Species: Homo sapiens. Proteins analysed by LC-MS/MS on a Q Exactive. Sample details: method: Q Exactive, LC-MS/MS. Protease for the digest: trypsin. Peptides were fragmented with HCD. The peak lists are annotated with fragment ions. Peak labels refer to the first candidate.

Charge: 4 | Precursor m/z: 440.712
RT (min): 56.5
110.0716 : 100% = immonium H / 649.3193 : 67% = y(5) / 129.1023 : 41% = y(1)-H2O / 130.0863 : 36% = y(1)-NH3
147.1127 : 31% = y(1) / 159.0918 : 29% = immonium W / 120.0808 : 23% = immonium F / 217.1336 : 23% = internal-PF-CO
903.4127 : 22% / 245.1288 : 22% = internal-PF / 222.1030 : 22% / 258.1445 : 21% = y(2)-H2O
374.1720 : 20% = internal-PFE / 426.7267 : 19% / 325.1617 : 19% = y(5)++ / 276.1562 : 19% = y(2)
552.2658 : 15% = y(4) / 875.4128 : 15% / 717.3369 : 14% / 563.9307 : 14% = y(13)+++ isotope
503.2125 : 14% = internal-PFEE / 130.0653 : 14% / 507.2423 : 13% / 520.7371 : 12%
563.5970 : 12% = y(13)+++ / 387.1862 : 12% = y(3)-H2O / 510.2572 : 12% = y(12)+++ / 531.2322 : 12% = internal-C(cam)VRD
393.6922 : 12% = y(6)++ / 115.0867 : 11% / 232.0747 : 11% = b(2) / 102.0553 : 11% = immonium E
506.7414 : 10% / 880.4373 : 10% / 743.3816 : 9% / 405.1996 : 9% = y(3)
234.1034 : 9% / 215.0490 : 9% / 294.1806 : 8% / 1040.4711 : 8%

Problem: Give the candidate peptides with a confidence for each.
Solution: AC(cam)VRDVSWHPFEEK
Est. probability: 0.99
Runners-up: nothing close